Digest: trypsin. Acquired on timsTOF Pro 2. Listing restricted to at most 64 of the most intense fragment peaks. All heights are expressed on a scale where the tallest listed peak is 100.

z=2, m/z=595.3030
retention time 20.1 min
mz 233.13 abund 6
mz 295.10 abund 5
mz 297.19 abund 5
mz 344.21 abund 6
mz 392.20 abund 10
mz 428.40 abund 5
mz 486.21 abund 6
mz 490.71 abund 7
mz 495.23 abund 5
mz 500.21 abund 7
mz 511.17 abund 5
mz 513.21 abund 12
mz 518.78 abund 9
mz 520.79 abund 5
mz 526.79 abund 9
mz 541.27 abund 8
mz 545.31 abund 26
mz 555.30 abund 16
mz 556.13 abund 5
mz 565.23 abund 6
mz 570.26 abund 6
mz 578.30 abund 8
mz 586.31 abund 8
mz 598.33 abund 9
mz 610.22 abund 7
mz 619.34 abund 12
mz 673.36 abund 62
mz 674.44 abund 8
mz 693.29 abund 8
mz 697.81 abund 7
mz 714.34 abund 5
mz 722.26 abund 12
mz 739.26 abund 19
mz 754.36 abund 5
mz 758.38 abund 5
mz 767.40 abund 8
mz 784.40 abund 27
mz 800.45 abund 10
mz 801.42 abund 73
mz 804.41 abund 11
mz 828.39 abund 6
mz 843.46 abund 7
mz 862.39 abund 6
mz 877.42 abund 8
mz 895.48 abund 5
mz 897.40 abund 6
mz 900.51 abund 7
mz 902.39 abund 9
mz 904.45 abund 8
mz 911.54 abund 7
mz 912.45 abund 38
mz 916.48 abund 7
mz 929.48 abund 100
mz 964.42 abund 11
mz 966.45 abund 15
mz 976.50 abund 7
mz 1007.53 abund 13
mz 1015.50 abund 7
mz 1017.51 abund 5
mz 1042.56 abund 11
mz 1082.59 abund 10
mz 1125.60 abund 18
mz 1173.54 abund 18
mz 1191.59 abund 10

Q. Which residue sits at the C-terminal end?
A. It is arginine (R).

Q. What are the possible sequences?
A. M(+15.99)LQQQEQLR, 0.99

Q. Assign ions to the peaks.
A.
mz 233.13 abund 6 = a2
mz 295.10 abund 5 = n/a
mz 297.19 abund 5 = n/a
mz 344.21 abund 6 = n/a
mz 392.20 abund 10 = n/a
mz 428.40 abund 5 = n/a
mz 486.21 abund 6 = n/a
mz 490.71 abund 7 = n/a
mz 495.23 abund 5 = n/a
mz 500.21 abund 7 = b4-NH3
mz 511.17 abund 5 = n/a
mz 513.21 abund 12 = n/a
mz 518.78 abund 9 = n/a
mz 520.79 abund 5 = n/a
mz 526.79 abund 9 = n/a
mz 541.27 abund 8 = n/a
mz 545.31 abund 26 = y4
mz 555.30 abund 16 = n/a
mz 556.13 abund 5 = n/a
mz 565.23 abund 6 = n/a
mz 570.26 abund 6 = n/a
mz 578.30 abund 8 = n/a
mz 586.31 abund 8 = parent-H2O^2+
mz 598.33 abund 9 = n/a
mz 610.22 abund 7 = n/a
mz 619.34 abund 12 = n/a
mz 673.36 abund 62 = y5
mz 674.44 abund 8 = n/a
mz 693.29 abund 8 = n/a
mz 697.81 abund 7 = n/a
mz 714.34 abund 5 = n/a
mz 722.26 abund 12 = n/a
mz 739.26 abund 19 = n/a
mz 754.36 abund 5 = n/a
mz 758.38 abund 5 = n/a
mz 767.40 abund 8 = n/a
mz 784.40 abund 27 = y6-NH3
mz 800.45 abund 10 = n/a
mz 801.42 abund 73 = y6
mz 804.41 abund 11 = n/a
mz 828.39 abund 6 = n/a
mz 843.46 abund 7 = n/a
mz 862.39 abund 6 = n/a
mz 877.42 abund 8 = n/a
mz 895.48 abund 5 = n/a
mz 897.40 abund 6 = n/a
mz 900.51 abund 7 = n/a
mz 902.39 abund 9 = b7
mz 904.45 abund 8 = n/a
mz 911.54 abund 7 = n/a
mz 912.45 abund 38 = y7-NH3
mz 916.48 abund 7 = n/a
mz 929.48 abund 100 = y7
mz 964.42 abund 11 = n/a
mz 966.45 abund 15 = n/a
mz 976.50 abund 7 = n/a
mz 1007.53 abund 13 = n/a
mz 1015.50 abund 7 = b8
mz 1017.51 abund 5 = n/a
mz 1042.56 abund 11 = y8
mz 1082.59 abund 10 = n/a
mz 1125.60 abund 18 = n/a
mz 1173.54 abund 18 = n/a
mz 1191.59 abund 10 = n/a

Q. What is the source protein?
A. Pericentriolar material 1 protein (PCM1, Q15154), residues 286 to 294.

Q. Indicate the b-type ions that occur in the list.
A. b7 and b8.

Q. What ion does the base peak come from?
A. At m/z 929.48: y7, corresponding to the last 7 residues (QQQEQLR), charge 1+.

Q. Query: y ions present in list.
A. y4, y5, y6, y7 and y8.